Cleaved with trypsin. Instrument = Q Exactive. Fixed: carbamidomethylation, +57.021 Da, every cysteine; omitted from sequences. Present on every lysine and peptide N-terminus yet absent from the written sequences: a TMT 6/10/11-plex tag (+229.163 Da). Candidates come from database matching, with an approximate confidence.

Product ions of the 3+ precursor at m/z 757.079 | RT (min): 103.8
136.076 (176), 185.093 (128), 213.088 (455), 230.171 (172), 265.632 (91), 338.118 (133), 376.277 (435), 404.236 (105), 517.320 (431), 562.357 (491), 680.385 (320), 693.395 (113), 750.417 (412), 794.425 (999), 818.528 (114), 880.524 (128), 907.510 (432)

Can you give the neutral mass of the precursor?
Take the m/z, subtract 1.00728, multiply what remains by 3, and you get 2268.215 Da.

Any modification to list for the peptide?
Modifications to report: none.

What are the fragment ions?
136.076 Imm-Y, 185.093 internal PD-CO, 213.088 internal PD, 230.171 tag ion, 376.277 y1, 404.236 b2, 517.320 b3, 562.357 y2, 680.385 b4, 693.395 y3, 750.417 y4, 794.425 b5, 907.510 b6

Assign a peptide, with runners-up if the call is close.
SSIYNIPDVTSLGMWK (99%)

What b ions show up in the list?
b2, b3, b4, b5 and b6.

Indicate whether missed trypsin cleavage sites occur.
Count: 0.